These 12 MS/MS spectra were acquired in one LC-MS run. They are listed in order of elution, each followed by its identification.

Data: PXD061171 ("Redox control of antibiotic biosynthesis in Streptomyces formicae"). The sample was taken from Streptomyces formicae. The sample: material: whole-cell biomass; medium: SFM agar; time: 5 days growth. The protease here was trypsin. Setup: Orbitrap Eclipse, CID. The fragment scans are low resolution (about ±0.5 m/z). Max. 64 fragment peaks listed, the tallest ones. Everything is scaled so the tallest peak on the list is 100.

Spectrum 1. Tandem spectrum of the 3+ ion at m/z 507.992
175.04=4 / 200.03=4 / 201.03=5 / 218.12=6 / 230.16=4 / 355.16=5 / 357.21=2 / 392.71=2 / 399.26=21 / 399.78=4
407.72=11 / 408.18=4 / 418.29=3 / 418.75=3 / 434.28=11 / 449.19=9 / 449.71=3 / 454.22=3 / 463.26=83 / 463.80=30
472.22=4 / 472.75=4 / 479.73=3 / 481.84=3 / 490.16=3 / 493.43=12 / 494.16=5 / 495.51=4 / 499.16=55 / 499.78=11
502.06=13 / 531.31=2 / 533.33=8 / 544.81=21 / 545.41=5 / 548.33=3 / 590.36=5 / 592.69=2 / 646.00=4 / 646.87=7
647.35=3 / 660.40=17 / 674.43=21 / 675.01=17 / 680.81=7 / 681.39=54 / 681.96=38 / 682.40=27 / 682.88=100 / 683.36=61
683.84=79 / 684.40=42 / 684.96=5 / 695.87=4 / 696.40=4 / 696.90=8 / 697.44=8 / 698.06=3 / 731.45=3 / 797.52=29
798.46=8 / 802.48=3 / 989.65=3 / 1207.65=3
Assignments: 175.04 y1, 434.28 b1, 449.19 b6-H2O++, 495.51 y6++, 502.06 p-H2O+++, 533.33 b2, 544.81 y7++, 590.36 y2-NH3, 674.43 b7++, 731.45 b4, 802.48 b5, 989.65 y6
First choice: (tmtpro)-EVPTAIK(tmtpro)R - 90%
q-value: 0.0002
Measured neutral mass: 1520.954 Da

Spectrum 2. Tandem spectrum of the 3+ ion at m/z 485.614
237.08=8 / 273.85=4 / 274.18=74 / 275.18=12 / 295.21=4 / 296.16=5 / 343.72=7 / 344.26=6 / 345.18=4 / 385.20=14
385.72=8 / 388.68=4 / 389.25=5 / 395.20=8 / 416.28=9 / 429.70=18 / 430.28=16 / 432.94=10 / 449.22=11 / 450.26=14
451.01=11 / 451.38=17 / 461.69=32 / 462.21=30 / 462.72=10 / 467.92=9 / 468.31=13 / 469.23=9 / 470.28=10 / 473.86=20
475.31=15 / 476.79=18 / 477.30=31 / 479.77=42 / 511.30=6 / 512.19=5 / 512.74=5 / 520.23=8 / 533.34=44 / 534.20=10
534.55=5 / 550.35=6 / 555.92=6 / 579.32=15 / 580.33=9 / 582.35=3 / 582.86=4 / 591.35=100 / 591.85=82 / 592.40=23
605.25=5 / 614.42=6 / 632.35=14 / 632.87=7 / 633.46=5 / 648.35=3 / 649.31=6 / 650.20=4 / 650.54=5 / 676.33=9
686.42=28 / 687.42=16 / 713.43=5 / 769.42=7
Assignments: 274.18 y2, 295.21 y5++, 343.72 y6++, 385.20 b4++, 389.25 y3, 461.69 y8++, 479.77 p-H2O+++, 533.34 b2, 534.20 b2 isotope, 591.35 b8++, 614.42 b3-H2O, 632.35 b3, 686.42 y6, 687.42 y6 isotope, 769.42 b4
First choice: (tmtpro)-LDVHPVTDVR - 98%
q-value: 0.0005
Measured neutral mass: 1453.820 Da

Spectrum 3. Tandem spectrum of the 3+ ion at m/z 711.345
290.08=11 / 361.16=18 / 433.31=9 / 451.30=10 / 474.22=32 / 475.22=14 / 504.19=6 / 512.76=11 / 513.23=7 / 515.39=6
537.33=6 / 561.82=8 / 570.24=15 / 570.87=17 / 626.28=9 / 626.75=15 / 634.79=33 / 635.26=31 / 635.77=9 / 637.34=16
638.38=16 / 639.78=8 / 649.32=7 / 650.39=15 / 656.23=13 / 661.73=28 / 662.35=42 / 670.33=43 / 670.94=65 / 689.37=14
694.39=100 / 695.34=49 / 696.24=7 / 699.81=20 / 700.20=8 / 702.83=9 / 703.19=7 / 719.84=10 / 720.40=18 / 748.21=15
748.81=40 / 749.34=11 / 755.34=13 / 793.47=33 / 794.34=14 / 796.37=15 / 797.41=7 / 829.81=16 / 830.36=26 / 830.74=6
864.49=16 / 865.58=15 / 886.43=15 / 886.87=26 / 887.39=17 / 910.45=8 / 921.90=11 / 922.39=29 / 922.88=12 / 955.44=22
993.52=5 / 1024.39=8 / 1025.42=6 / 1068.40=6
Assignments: 290.08 y2, 361.16 y3, 433.31 b1, 474.22 y4, 475.22 y4 isotope, 634.79 b8++, 637.34 y5, 649.32 b3, 670.33 b9++, 694.39 y6, 695.34 y6 isotope, 719.84 b10++, 748.81 b11++, 793.47 y7, 794.34 y7 isotope, 796.37 b4, 797.41 b4 isotope, 830.36 b12++, 864.49 y8, 886.43 b13++, 910.45 b5, 921.90 b14++, 993.52 y9, 1024.39 b6, 1025.42 b6 isotope
First choice: (tmtpro)-QTDFNNDEAVGYLADR - 99%
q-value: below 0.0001
Measured neutral mass: 2131.013 Da

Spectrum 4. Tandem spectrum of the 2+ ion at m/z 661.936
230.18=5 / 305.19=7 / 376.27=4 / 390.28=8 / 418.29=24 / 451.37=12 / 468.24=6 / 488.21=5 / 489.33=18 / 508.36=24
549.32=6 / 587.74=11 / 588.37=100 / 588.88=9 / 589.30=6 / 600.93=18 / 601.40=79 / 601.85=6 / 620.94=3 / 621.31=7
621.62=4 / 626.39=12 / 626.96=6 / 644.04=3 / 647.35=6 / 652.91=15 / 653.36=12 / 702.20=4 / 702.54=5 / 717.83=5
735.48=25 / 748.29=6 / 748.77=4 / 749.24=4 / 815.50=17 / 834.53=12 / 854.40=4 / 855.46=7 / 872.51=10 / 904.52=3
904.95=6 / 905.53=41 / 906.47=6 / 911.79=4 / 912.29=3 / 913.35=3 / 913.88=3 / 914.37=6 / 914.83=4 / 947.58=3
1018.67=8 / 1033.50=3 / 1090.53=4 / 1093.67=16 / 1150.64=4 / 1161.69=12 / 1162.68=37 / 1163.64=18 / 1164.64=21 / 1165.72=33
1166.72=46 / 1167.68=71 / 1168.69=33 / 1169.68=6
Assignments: 390.28 a1, 418.29 b1, 451.37 y1, 489.33 b2, 508.36 y2, 588.37 b3, 621.31 y3, 652.91 p-H2O++, 702.54 b4, 735.48 y4, 815.50 b5, 834.53 y5, 855.46 b6-NH3, 872.51 b6, 905.53 y6, 906.47 y6 isotope
First choice: (tmtpro)-IAVNLGK(tmtpro) - 99%
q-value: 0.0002
Measured neutral mass: 1321.857 Da

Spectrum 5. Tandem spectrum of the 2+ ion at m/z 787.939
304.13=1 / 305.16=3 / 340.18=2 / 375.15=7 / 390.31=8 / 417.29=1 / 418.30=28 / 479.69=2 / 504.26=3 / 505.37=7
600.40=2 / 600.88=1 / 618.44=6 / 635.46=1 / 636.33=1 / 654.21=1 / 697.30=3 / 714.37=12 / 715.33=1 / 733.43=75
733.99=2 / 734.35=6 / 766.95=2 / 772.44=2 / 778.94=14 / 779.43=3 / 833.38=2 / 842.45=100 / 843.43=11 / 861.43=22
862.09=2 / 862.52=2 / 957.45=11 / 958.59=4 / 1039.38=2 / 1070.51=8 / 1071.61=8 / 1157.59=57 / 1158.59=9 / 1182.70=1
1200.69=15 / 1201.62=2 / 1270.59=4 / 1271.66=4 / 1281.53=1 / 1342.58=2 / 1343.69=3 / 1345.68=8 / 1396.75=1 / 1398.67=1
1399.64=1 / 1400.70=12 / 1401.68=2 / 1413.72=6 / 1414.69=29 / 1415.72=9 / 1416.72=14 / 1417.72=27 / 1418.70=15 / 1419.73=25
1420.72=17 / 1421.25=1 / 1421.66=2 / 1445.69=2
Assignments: 304.13 y2, 375.15 y3, 390.31 a1, 418.30 b1, 504.26 y4, 505.37 b2, 600.40 b3-H2O, 618.44 b3, 697.30 y6-NH3, 714.37 y6, 733.43 b4, 772.44 b5-H2O, 778.94 p-H2O++, 842.45 y8, 861.43 b6, 957.45 y9, 958.59 b7, 1070.51 y10, 1071.61 b8, 1157.59 y11, 1158.59 y11 isotope, 1182.70 b9-H2O, 1200.69 b9, 1201.62 b9 isotope, 1271.66 b10, 1400.70 b11, 1401.68 b11 isotope
First choice: (tmtpro)-ISLDGAPIEAER - 99%
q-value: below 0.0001
Measured neutral mass: 1573.863 Da

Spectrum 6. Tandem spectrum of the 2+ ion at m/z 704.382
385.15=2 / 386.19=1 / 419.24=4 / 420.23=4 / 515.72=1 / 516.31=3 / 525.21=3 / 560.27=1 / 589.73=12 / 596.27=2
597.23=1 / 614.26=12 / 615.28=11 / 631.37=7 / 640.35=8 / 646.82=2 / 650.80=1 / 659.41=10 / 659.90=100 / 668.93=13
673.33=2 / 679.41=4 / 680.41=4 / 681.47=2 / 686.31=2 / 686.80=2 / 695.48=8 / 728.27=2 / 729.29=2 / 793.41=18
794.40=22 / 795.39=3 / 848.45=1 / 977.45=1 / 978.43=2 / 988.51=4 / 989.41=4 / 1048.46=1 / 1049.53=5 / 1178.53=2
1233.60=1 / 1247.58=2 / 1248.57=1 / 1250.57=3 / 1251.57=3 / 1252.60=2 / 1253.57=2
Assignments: 695.48 p-H2O++, 988.51 y8, 1049.53 b6
First choice: (tmtpro)-DWLESNLAR - 90%
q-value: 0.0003
Measured neutral mass: 1406.749 Da

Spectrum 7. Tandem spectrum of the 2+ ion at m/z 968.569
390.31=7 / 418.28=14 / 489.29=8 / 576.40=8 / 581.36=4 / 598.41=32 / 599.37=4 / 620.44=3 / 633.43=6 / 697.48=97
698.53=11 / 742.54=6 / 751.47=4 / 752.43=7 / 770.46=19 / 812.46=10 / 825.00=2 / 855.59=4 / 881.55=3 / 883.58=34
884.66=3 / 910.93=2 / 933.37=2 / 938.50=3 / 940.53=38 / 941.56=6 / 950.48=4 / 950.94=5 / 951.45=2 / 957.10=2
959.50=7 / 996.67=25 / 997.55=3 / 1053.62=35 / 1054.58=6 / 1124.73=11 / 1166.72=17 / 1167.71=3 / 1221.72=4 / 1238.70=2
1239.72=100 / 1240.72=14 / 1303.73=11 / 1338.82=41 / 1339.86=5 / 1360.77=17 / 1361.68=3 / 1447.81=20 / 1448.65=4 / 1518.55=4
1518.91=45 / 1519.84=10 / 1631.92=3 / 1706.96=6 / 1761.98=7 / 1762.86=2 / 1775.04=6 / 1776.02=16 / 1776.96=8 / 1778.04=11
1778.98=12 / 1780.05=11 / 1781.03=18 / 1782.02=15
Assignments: 390.31 a1, 418.28 b1, 489.29 b2, 576.40 b3, 581.36 y5-NH3, 598.41 y5, 599.37 y5 isotope, 620.44 b10++, 633.43 b4, 697.48 y6, 698.53 y6 isotope, 742.54 a5, 752.43 b5-H2O, 770.46 b5, 812.46 y7, 825.00 b14++, 855.59 a6, 881.55 b15++, 883.58 b6 or y8, 940.53 y9, 941.56 y9 isotope, 959.50 p-H2O++, 996.67 b7, 997.55 b7 isotope, 1053.62 y10, 1054.58 y10 isotope, 1124.73 b9, 1166.72 y11, 1167.71 y11 isotope, 1221.72 b10-H2O, 1239.72 b10, 1240.72 b10 isotope, 1303.73 y12, 1338.82 b11, 1339.86 b11 isotope, 1360.77 y13, 1361.68 y13 isotope, 1447.81 y14, 1448.65 y14 isotope, 1518.91 y15, 1519.84 y15 isotope, 1631.92 b14-NH3, 1761.98 b15, 1762.86 b15 isotope
First choice: (tmtpro)-IASGHLLGADVPVNLR - 99%
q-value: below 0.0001
Measured neutral mass: 1935.123 Da

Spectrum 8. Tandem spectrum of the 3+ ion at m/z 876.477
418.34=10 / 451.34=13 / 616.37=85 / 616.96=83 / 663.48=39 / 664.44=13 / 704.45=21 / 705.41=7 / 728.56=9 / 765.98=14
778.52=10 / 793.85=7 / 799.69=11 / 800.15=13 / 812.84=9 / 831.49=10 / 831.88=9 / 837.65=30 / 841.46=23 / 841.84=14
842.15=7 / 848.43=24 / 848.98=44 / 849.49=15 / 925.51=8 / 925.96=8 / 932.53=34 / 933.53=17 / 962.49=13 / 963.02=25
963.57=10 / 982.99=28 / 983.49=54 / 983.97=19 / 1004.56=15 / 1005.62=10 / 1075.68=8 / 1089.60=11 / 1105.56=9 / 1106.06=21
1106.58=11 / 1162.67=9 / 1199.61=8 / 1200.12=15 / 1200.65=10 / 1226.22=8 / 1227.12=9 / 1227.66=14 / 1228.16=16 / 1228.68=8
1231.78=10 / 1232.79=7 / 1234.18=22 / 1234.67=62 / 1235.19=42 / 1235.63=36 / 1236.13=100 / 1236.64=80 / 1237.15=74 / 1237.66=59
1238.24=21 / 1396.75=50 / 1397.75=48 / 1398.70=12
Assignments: 418.34 b1, 451.34 y1, 616.37 y8++, 663.48 y3, 664.44 y3 isotope, 704.45 b4, 705.41 b4 isotope, 778.52 y4, 812.84 b12++, 848.43 y12++, 925.96 b14++, 932.53 b6, 933.53 b6 isotope, 963.02 y14++, 982.99 b15++, 1004.56 y6, 1005.62 y6 isotope, 1106.06 y17++, 1162.67 b8-H2O, 1231.78 y8, 1232.79 y8 isotope, 1396.75 b10, 1397.75 b10 isotope
First choice: (tmtpro)-LGNDLDFTTDARPEDVLK(tmtpro) - 90%
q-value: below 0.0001
Measured neutral mass: 2626.409 Da

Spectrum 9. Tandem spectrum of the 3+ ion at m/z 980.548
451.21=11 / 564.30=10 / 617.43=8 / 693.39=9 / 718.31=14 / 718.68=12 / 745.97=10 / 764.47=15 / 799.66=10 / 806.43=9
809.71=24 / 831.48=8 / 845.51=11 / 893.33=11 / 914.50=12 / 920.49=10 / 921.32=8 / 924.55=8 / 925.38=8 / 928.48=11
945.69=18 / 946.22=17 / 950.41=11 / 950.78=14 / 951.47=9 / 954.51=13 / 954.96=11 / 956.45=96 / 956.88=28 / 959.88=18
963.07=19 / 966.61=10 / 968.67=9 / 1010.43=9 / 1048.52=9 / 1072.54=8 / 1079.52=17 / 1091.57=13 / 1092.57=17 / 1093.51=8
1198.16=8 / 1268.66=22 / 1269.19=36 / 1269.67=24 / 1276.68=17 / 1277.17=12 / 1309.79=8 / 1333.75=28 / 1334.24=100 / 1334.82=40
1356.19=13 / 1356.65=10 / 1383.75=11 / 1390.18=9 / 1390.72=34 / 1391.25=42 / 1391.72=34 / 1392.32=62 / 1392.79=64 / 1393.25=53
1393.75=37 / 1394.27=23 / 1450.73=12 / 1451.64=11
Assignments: 617.43 b4, 845.51 b6, 956.45 b7-NH3, 1048.52 y19++, 1072.54 b8, 1268.66 y24++, 1276.68 b22++, 1333.75 b23++, 1383.75 b24++
First choice: (tmtpro)-VAAAVEQVLYAPRPQLPAGLSDDVR - 90%
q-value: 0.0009
Measured neutral mass: 2938.622 Da

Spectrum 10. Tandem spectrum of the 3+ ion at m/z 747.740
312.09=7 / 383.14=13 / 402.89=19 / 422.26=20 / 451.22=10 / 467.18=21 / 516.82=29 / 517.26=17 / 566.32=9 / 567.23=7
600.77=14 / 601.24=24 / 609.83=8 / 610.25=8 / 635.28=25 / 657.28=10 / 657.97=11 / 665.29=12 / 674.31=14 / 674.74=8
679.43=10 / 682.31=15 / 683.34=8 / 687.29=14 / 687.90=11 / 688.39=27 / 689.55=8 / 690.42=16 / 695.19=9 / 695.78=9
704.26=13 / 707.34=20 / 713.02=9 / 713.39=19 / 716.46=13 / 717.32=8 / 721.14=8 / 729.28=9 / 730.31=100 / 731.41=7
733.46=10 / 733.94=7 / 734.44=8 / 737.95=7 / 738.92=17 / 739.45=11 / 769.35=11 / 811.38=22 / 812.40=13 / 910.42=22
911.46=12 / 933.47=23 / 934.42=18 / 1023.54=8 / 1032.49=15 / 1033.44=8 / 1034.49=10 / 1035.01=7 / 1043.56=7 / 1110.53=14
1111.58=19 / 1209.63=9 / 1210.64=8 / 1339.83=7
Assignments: 312.09 y2, 383.14 y3, 600.77 b9-H2O++, 610.25 b9++, 657.28 b10-H2O++, 665.29 y6-NH3, 682.31 y6, 683.34 y6 isotope, 733.46 b4, 811.38 y7, 812.40 y7 isotope, 910.42 y8, 911.46 y8 isotope, 933.47 b6, 1023.54 y9, 1032.49 b7, 1033.44 b7 isotope, 1034.49 b17++, 1110.53 y10, 1209.63 y11, 1210.64 y11 isotope
First choice: (tmtpro)-EVAEAEVVSLVEEAVAHR - 90%
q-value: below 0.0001
Measured neutral mass: 2240.198 Da

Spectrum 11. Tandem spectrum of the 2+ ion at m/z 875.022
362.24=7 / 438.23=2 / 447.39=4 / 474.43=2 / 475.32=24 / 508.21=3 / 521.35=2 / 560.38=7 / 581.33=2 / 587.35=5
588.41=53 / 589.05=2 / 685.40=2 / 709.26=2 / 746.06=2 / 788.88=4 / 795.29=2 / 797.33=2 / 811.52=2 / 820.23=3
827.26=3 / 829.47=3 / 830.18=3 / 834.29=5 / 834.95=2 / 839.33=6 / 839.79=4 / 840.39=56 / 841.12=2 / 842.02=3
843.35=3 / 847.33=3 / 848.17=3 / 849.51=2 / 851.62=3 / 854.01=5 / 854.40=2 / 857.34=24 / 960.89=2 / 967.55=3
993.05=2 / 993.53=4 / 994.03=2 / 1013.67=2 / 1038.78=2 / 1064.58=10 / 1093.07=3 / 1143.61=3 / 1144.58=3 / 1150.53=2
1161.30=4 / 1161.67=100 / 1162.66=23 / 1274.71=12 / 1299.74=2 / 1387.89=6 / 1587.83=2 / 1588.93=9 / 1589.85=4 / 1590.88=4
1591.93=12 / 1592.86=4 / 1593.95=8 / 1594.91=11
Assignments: 362.24 b1, 447.39 a2, 475.32 b2, 560.38 a3, 581.33 y11++, 588.41 b3, 811.52 a6, 967.55 y9, 1064.58 y10, 1143.61 y11-H2O, 1161.67 y11, 1162.66 y11 isotope, 1274.71 y12, 1299.74 b10, 1387.89 y13
First choice: (tmtpro)-GLLPPGFSLIGFAR - 99%
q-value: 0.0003
Measured neutral mass: 1748.029 Da

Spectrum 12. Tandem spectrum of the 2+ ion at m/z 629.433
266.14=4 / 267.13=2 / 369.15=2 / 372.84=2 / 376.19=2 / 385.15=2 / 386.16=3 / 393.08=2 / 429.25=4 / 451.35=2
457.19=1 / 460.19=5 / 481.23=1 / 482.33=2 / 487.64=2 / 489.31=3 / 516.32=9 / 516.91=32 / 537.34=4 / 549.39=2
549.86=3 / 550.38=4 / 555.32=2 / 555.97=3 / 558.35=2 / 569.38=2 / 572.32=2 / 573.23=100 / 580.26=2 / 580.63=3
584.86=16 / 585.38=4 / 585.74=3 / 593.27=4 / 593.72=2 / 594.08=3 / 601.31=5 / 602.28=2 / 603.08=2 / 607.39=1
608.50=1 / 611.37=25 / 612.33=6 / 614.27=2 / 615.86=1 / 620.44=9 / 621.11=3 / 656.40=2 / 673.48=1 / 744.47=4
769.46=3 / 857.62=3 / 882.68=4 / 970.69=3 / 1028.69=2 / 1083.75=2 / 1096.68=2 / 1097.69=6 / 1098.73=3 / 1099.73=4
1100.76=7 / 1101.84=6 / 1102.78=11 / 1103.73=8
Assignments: 376.19 b1, 489.31 b2, 585.38 y5, 620.44 p-H2O++, 673.48 b4, 744.47 b5, 769.46 y7, 857.62 b6, 882.68 y8, 970.69 b7, 1083.75 b8
First choice: (tmtpro)-ALLAALLLR - 90%
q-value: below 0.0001
Measured neutral mass: 1256.851 Da